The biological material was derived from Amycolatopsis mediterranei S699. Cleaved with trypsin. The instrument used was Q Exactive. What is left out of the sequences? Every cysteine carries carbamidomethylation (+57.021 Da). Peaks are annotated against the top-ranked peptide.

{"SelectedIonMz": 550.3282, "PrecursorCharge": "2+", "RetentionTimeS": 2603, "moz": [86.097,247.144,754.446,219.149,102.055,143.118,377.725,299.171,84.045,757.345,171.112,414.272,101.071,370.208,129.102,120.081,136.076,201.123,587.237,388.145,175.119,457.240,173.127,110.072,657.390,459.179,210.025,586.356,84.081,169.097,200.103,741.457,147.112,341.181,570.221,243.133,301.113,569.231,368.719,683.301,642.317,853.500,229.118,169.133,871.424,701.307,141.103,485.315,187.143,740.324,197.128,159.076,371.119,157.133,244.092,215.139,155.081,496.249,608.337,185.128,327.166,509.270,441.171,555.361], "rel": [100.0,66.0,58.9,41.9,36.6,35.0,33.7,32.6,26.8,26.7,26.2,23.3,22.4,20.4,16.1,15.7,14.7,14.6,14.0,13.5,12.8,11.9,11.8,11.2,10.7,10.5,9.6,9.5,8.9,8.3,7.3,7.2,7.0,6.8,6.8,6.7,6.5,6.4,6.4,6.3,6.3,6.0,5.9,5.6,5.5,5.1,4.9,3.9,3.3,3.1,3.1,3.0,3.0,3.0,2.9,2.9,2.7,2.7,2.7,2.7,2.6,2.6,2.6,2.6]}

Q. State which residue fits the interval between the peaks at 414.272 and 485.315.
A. Subtraction gives 71.043, which matches the residue mass of alanine (A) (71.037).

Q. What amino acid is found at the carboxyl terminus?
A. The residue is lysine (K).

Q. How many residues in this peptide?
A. The peptide is 11 residues long.

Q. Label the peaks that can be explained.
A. 84.081 (immonium K-NH3), 120.081 (immonium F), 129.102 (y1-H2O), 147.112 (y1), 219.149 (a2), 247.144 (b2), 341.181 (internal-PATA), 368.719 (y8-H2O^2), 377.725 (y8^2), 414.272 (y4), 485.315 (y5), 509.270 (internal-PATAPA), 586.356 (y6), 657.390 (y7), 754.446 (y8), 853.500 (y9)

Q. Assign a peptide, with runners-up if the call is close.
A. VFVPATAPAVK
How sure: 0.99